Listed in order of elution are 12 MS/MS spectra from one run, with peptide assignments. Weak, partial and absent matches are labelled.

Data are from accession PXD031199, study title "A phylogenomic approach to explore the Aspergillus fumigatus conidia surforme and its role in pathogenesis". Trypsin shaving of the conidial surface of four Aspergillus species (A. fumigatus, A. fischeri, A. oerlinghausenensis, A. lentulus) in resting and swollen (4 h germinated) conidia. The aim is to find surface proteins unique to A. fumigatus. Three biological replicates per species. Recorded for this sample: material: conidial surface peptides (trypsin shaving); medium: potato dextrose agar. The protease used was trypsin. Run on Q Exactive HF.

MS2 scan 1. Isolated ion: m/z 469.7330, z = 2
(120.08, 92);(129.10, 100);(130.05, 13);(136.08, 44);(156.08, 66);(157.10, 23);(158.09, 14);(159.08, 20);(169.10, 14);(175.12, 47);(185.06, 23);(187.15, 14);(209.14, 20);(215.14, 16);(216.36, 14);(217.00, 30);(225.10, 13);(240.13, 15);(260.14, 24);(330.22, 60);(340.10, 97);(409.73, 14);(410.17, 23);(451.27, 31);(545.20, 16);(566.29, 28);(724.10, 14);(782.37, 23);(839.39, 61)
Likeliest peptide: VGSEDLYR - 99%
Fragment annotation: a2 at 129.10; imm(Y) at 136.08; b2 at 157.10; y1-NH3 at 158.09; y1 at 175.12; y3 at 451.27; y4 at 566.29; y6 at 782.37; y7 at 839.39

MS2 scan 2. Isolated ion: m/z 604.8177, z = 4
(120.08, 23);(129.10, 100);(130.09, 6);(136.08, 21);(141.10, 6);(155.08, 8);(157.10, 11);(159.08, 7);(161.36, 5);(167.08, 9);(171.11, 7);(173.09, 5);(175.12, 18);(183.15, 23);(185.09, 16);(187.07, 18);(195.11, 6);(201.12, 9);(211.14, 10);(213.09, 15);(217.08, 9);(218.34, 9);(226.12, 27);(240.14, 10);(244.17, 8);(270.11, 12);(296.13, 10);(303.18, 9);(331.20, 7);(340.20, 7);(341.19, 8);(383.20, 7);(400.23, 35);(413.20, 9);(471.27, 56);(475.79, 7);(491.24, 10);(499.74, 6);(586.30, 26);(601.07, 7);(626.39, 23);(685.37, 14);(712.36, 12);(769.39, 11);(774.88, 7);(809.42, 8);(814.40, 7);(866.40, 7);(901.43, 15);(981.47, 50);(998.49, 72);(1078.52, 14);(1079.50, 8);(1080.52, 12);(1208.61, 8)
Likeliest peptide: IPPERETVGPDVKPSEVDAPAGR - 90%
Fragment annotation: internal VG-CO at 129.10; internal GP at 155.08; internal VG at 157.10; internal DA-CO at 159.08; internal PS-H2O at 167.08; y1 at 175.12; a2 at 183.15; internal PS at 185.09; internal DA at 187.07; internal PP at 195.11; internal TV at 201.12; b2 at 211.14; internal PD at 213.09; internal SE at 217.08; internal PAG at 226.12; internal APA at 240.14; internal GPD at 270.11; y3 at 303.18; y4-NH3 at 383.20; y4 at 400.23; internal PSEV at 413.20; y5 at 471.27; y10-NH3^2 at 491.24; y6 at 586.30; y7 at 685.37; internal PERETV at 712.36; y8 at 814.40; y9 at 901.43; y10-NH3 at 981.47; y10 at 998.49; y12-NH3 at 1208.61

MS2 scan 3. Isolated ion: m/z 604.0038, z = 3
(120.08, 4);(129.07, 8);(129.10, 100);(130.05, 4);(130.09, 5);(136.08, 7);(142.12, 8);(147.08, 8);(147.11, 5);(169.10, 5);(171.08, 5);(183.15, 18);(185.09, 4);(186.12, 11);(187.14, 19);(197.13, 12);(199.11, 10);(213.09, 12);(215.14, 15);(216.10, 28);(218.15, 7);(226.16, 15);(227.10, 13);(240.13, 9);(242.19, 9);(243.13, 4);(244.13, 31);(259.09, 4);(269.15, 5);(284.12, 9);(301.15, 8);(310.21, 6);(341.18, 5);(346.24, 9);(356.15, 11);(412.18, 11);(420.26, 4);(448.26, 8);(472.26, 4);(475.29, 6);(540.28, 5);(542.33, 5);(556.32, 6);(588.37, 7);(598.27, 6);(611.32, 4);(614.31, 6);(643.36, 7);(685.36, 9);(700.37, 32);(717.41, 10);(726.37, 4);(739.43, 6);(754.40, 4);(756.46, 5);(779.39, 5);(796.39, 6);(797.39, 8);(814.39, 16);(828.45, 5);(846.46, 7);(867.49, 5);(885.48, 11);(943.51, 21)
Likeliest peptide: ITLKPDAQPEELEKAK - 99%
Fragment annotation: y1-H2O at 129.10; y1-NH3 at 130.09; y1 at 147.11; a2 at 187.14; b2-H2O at 197.13; b2 at 215.14; y2 at 218.15; internal PDA at 284.12; b3-H2O at 310.21; internal KPD at 341.18; y3 at 346.24; internal PEE at 356.15; y8^2 at 472.26; y4 at 475.29; y5 at 588.37; internal PEELE at 598.27; y6 at 717.41; internal PEELEK at 726.37; b7 at 739.43; y7-H2O at 828.45; y7 at 846.46; b8 at 867.49; y8 at 943.51

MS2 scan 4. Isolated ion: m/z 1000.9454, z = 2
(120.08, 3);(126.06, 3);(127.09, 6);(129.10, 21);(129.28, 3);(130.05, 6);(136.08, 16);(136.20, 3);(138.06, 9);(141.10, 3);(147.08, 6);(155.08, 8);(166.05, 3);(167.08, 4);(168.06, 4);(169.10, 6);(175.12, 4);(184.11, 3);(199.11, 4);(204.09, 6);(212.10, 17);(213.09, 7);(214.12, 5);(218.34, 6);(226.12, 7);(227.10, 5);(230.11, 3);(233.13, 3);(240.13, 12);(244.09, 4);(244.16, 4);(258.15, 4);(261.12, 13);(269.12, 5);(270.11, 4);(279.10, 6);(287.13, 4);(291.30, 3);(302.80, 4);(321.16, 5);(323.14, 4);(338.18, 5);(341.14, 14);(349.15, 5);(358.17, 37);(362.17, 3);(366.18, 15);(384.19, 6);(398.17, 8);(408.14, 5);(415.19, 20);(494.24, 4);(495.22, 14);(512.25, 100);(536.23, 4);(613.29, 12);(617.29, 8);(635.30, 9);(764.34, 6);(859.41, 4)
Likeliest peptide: YDEKVEYSNPYTPGPNQ - 99%
Fragment annotation: internal PG-CO at 127.09; y1-NH3 at 130.05; imm(Y) at 136.08; y1 at 147.08; internal PG at 155.08; internal NP-CO at 184.11; internal TP at 199.11; internal NP at 212.10; internal EK-H2O at 240.13; y2-NH3 at 244.09; internal EK at 258.15; y2 at 261.12; internal GPN at 269.12; b2 at 279.10; y3-NH3 at 341.14; y3 at 358.17; internal PYT at 362.17; internal PGPN at 366.18; y4-NH3 at 398.17; b3 at 408.14; y4 at 415.19; y5-NH3 at 495.22; y5 at 512.25; b4 at 536.23; y6 at 613.29; b5-H2O at 617.29; b5 at 635.30; b6 at 764.34

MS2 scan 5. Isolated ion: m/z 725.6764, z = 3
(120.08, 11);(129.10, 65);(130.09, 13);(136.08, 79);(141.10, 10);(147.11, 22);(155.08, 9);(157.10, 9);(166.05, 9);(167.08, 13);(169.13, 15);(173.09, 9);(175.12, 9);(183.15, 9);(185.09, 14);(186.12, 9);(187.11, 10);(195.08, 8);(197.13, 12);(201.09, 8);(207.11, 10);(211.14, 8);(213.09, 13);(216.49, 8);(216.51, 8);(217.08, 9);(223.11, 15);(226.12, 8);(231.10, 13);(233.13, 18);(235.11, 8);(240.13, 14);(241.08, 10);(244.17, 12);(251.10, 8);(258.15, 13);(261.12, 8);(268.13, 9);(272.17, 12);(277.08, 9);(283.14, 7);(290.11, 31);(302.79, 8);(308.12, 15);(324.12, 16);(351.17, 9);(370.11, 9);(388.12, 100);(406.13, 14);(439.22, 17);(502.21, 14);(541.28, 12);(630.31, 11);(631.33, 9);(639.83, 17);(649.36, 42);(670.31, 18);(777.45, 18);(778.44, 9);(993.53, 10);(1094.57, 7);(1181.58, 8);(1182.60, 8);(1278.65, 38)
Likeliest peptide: EEM(+15.99)LGSYAPSTTDKPIYEK - 90%
Fragment annotation: y1-H2O at 129.10; y1-NH3 at 130.09; imm(Y) at 136.08; y1 at 147.11; internal PS-CO at 157.10; internal PS-H2O at 167.08; internal PI-CO at 183.15; internal PS at 185.09; internal PI at 211.14; internal TD at 217.08; internal SY-CO at 223.11; a2 at 231.10; internal M(+15.99)L-CO at 233.13; b2-H2O at 241.08; internal SY at 251.10; y2-H2O at 258.15; internal M(+15.99)L at 261.12; internal EM(+15.99) at 277.08; internal GSY-H2O at 290.11; internal GSY at 308.12; b3-H2O at 388.12; b3 at 406.13; y3 at 439.22; internal PSTTD at 502.21; internal PSTTDK at 630.31; y5-H2O at 631.33; y11^2 at 639.83; y5 at 649.36; y6 at 777.45; y8 at 993.53; y9 at 1094.57; y11 at 1278.65

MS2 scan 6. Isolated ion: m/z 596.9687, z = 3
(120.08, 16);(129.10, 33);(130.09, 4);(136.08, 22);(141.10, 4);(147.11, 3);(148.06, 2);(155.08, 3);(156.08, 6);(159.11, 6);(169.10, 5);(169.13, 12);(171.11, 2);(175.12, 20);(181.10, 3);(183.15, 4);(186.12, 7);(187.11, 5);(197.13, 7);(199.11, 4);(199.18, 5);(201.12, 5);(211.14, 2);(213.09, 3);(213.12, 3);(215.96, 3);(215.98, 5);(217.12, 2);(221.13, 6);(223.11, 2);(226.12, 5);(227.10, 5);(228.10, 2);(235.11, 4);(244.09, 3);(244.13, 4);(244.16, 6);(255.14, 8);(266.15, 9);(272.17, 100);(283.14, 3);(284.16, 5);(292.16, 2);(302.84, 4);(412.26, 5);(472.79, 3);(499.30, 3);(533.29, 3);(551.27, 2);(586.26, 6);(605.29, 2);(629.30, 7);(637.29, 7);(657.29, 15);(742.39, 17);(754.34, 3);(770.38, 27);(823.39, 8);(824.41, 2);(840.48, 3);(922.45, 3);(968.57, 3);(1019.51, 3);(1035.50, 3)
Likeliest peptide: NEARDAIPVSVSYDPR - 99%
Fragment annotation: imm(Y) at 136.08; internal VS-CO at 159.11; internal VS-H2O at 169.10; internal PV-CO at 169.13; y1 at 175.12; internal IP-CO at 183.15; internal VS at 187.11; internal PV at 197.13; internal IP at 211.14; internal DP at 213.09; b2 at 244.09; y2-NH3 at 255.14; internal PVS-H2O at 266.15; y2 at 272.17; internal PVS at 284.16; b5 at 586.26; a6 at 629.30; y5 at 637.29; b6 at 657.29; a7 at 742.39; b7 at 770.38; y7 at 823.39; y8 at 922.45; y9 at 1019.51

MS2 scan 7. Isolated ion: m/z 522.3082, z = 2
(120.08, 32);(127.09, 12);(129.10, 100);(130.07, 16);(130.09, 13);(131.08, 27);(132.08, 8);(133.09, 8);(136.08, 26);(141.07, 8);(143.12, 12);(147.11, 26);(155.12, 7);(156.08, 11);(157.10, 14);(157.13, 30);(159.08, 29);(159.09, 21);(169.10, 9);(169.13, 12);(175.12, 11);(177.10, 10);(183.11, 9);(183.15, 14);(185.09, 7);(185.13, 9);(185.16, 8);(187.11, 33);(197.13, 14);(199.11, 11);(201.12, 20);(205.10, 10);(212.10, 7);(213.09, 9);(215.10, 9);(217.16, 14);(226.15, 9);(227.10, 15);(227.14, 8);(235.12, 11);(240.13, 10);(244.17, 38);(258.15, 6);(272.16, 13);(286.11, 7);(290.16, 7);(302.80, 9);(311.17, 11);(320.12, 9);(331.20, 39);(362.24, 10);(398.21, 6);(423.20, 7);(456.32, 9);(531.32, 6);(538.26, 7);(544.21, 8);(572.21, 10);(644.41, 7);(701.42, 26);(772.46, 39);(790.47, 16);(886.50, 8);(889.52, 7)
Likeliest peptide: SAIAGLSISPK - 99%
Fragment annotation: y1-H2O at 129.10; y1-NH3 at 130.09; a2 at 131.08; b2-H2O at 141.07; y1 at 147.11; b2 at 159.08; y2-H2O at 226.15; y2-NH3 at 227.14; y2 at 244.17; internal GLS at 258.15; b3 at 272.16; y3 at 331.20; y5 at 531.32; y6 at 644.41; y7 at 701.42; y8 at 772.46

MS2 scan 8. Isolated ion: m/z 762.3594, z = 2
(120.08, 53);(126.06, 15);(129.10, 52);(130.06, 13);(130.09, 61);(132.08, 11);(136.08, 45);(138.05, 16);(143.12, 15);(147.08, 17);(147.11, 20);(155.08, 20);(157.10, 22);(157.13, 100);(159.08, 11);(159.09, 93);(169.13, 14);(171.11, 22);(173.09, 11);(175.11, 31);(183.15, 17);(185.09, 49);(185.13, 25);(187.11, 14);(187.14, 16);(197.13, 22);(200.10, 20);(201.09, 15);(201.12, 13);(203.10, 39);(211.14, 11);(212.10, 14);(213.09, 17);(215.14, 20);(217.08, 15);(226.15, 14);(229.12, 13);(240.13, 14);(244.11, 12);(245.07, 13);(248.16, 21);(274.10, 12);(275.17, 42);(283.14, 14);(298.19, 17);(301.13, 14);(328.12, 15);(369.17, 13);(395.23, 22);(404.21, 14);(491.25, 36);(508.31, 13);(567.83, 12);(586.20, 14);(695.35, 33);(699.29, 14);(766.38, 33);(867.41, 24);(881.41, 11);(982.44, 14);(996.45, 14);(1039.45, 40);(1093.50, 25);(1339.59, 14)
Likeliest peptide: AIGGWGDTAGFSEGAK - 99%
Fragment annotation: imm(F) at 120.08; y1-H2O at 129.10; y1-NH3 at 130.09; internal IG-CO at 143.12; y1 at 147.11; internal TA-H2O at 155.08; a2 at 157.13; imm(W) at 159.09; internal IG at 171.11; internal TA at 173.09; b2 at 185.13; y2-NH3 at 201.12; internal DT at 217.08; internal GW at 244.11; y3 at 275.17; y4 at 404.21; y5 at 491.25; y7 at 695.35; y8 at 766.38; y9 at 867.41; y10 at 982.44; y11 at 1039.45; y14 at 1339.59

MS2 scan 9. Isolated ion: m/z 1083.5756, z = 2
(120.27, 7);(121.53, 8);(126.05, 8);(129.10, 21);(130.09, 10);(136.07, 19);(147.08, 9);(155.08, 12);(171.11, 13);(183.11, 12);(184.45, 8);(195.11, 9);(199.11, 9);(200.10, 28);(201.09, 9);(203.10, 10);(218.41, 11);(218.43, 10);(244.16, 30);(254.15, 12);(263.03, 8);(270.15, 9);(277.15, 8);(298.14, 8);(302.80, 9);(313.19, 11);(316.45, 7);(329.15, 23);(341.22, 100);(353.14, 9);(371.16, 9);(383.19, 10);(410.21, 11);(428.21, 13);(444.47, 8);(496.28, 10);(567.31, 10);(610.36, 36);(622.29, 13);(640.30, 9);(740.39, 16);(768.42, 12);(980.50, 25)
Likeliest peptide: AGAEVAQLYLGLPDSAPATPPK - 45%; alternatively AGAEVAQLYIGLPDSAPATPPK - 45%
Mass alone cannot separate the I and L versions.
Fragment annotation for the first candidate: y1-H2O at 129.10; y1-NH3 at 130.09; imm(Y) at 136.07; internal VA at 171.11; internal PP at 195.11; internal TP at 199.11; b3 at 200.10; internal AE at 201.09; y2 at 244.16; internal PAT at 270.15; internal LY at 277.15; internal AQL at 313.19; b4 at 329.15; y3 at 341.22; internal PDSA at 371.16; internal GLPD at 383.19; b5-H2O at 410.21; b5 at 428.21; y5-NH3 at 496.28; y6 at 610.36; b8 at 740.39; y8 at 768.42; y10 at 980.50

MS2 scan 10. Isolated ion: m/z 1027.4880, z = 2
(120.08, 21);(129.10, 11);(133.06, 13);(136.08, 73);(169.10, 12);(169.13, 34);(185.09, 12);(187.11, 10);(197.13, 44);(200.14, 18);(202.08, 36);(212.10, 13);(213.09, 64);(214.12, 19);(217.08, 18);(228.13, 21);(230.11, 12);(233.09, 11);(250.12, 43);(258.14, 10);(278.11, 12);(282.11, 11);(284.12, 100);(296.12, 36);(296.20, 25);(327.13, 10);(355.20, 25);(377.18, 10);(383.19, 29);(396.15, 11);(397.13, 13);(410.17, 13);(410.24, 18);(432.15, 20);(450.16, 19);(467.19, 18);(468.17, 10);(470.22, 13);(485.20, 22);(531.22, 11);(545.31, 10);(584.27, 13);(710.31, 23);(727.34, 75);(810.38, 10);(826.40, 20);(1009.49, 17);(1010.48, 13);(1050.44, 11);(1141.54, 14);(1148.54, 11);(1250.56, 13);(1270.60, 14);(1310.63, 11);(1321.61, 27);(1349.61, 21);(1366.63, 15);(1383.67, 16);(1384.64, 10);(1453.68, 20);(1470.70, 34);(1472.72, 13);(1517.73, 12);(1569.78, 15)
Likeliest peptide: SNPDAVSLEDTVVPVVNYN with a sodium ion in place of a proton (+21.982 Da); the site is not settled - 90%
Fragment annotation: y1 at 133.06; imm(Y) at 136.08; b2 at 202.08; internal AVS at 258.14; y2-H2O at 278.11; b3-NH3 at 282.11; internal PDA at 284.12; y2 at 296.12; internal VVP at 296.20; internal NPD at 327.13; internal PDAV at 383.19; b4-H2O at 396.15; b4-NH3 at 397.13; y3 at 410.17; internal PVVN at 410.24; b5-H2O at 467.19; b5-NH3 at 468.17; internal PDAVS at 470.22; b5 at 485.20; b6 at 584.27; b10 at 1050.44; y10 at 1141.54; b12 at 1250.56; y11 at 1270.60; b13 at 1349.61; y12-NH3 at 1366.63; y12 at 1383.67; y13-NH3 at 1453.68; y13 at 1470.70; y14 at 1569.78

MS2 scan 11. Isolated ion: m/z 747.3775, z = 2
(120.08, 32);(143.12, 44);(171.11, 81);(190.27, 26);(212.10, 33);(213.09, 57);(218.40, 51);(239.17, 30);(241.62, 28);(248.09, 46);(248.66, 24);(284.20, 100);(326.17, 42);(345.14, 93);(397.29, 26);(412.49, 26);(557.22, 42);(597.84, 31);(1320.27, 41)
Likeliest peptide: GLLIPDLSQPDPND - 90%
Fragment annotation: a2 at 143.12; b2 at 171.11; internal PN at 212.10; internal PD at 213.09; y2 at 248.09; b3 at 284.20; internal IPD at 326.17; y3 at 345.14; b4 at 397.29; y5 at 557.22

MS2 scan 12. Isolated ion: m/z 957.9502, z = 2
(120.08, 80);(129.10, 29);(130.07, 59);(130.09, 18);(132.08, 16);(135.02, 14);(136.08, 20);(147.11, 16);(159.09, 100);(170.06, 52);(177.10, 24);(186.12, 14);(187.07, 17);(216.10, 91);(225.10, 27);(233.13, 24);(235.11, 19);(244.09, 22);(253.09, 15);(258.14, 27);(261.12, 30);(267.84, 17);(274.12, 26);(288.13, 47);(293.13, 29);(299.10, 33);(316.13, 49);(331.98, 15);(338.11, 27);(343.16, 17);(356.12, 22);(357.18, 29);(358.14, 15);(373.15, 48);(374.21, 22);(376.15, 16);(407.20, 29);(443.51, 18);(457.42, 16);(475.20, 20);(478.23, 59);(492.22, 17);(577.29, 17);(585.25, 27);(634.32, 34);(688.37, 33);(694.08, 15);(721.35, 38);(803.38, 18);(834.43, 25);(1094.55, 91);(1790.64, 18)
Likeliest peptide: WEGFSVDPYLSGVAMEK - 99%
Fragment annotation: imm(F) at 120.08; y1-H2O at 129.10; y1-NH3 at 130.09; imm(Y) at 136.08; y1 at 147.11; imm(W) at 159.09; internal EG at 187.07; internal PY-CO at 233.13; internal FS at 235.11; y2-H2O at 258.14; internal PY at 261.12; a2 at 288.13; b2 at 316.13; b3 at 373.15; internal PYL at 374.21; internal DPY at 376.15; y3 at 407.20; y4 at 478.23; y5 at 577.29; y6 at 634.32; y7 at 721.35; y8 at 834.43; y10 at 1094.55